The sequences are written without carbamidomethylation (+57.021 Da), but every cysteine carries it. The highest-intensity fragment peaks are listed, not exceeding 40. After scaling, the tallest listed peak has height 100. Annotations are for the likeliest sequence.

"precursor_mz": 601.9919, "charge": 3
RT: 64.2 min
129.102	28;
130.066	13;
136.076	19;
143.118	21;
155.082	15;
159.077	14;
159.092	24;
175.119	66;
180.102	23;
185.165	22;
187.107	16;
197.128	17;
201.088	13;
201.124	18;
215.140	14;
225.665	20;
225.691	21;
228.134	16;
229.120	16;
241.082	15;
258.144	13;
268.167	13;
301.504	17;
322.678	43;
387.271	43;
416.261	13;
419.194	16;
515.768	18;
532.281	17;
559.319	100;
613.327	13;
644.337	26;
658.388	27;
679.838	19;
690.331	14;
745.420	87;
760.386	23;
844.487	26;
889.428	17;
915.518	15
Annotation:
559.319 y5
745.420 y7
175.119 y1
387.271 y3
658.388 y6
844.487 y8
760.386 b7
201.124 VE-28 internal
532.281 b5
889.428 b8
197.128 b2-64
419.194 b4
229.120 VE internal
187.107 VS internal
915.518 y9
159.077 SA internal
613.327 b6-18
258.144 AVS internal
201.088 EA internal
First choice: LM(ox)SALVEEAVSVGDLVR, probability 99%
Mods: oxidation on M2
Monoisotopic mass: 1802.9448 Da
Precursor mass error: +5.0 ppm
Matched intensity: 57%
Bonds covered: 10 of 16
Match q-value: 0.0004
Taxon: Streptomyces peucetius

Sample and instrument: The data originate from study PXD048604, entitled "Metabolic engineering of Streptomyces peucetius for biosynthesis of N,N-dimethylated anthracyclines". Taxon: Streptomyces peucetius subsp. caesius. For digestion, trypsin was used. Which instrument and fragmentation? Q Exactive HF and HCD.